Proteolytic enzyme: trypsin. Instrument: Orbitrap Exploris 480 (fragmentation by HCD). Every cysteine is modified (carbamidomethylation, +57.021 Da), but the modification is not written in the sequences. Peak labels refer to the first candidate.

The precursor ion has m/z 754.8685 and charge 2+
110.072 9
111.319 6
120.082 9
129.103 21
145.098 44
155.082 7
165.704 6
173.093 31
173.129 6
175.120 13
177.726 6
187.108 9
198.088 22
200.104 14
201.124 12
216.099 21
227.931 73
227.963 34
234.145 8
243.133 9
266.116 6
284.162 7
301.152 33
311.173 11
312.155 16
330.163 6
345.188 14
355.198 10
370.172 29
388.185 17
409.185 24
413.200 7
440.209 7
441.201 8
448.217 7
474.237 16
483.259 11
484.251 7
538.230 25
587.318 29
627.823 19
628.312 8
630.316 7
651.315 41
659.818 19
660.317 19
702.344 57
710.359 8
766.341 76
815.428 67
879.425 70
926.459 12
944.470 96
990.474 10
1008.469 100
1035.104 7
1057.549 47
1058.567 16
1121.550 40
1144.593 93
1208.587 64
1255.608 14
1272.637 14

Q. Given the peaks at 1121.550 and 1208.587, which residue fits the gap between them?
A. The peaks are 87.037 apart, matching serine (S) with residue mass 87.032.

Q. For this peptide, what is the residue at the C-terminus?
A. Arginine, written R.

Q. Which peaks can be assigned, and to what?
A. y1 +R (175.12), y3 +SM[Oxidation] (409.19), y4 +E (538.23), y5 +L (651.32), y6 +D (766.34), y7 +I (879.43), y8 +E (1008.47), y9 +L (1121.55), y10 +S (1208.59), b2 +TA (173.09), b3 +Q (301.15), b4 +S (388.19), b6 +LE (630.32), y3-CH4SO (345.19), y5-CH4SO (587.32), y6-CH4SO (702.34), y7-CH4SO (815.43), y8-CH4SO (944.47), y9-CH4SO (1057.55), y10-CH4SO (1144.59), y11-H2O++ (659.82), y11-NH3++ (660.32), b2-H2O (155.08), b4-H2O (370.17), b5-H2O (483.26), a2 (145.10), internal SL-CO (173.13), internal QS-H2O (198.09), internal AQ (200.10), internal SL (201.12), internal QS (216.10), internal LE (243.13)

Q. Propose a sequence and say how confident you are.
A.
- TAQSLEIDLESM[Oxidation]R - 99%